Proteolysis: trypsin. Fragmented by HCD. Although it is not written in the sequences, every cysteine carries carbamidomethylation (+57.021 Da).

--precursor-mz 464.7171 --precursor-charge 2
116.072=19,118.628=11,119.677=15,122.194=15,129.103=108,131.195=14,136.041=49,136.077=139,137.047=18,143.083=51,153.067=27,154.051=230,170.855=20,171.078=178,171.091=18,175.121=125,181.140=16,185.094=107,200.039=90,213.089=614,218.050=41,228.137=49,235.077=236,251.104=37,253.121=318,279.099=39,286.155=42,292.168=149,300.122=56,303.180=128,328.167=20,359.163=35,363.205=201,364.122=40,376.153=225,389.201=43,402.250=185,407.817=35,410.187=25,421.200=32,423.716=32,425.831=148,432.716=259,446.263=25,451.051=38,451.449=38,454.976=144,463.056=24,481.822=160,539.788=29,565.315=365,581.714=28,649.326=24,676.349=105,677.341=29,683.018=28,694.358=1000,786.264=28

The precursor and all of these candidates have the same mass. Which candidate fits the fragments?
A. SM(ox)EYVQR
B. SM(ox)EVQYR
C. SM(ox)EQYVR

A fits best.

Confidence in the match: 99%
What each peak is:
136.077  imm Y
171.078  b2-CH4SO
175.121  y1
235.077  b2
286.155  y2-NH3
300.122  b3-CH4SO
303.180  y2
364.122  b3
389.201  y6-CH4SO^2
402.250  y3
421.200  y6^2
432.716  precursor-CH4SO^2
565.315  y4
676.349  y5-H2O
694.358  y5